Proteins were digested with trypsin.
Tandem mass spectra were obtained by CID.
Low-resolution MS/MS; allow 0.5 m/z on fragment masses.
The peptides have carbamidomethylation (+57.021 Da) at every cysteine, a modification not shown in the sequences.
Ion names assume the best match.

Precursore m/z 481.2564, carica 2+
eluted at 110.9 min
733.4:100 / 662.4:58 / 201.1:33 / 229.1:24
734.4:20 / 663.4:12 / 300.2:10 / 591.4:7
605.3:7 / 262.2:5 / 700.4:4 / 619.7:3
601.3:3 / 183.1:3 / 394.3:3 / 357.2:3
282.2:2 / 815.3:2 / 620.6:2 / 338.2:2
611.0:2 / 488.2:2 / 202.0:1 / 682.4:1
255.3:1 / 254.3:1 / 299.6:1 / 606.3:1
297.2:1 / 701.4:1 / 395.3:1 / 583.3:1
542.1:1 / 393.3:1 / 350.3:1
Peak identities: y2 +DK (262.2); y5 +MLV (605.3); y6 +G (662.4); y7 +A (733.4); b2 +DL (229.1); b3 +A (300.2); b4 +G (357.2); b6 +ML (601.3); b7 +V (700.4); a2 (201.1); y5 isotope (606.3); y6 isotope (663.4); b7 isotope (701.4); y7 isotope (734.4)
Peptide call: DLAGMLVDK
How sure: very strong, 99%
PTMs: none
Calculated monoisotopic mass: 960.4950 Da
Bond coverage: 5 of 8
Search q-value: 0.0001
Taxon: Bdellovibrio bacteriovorus
Observed mass: 960.498 Da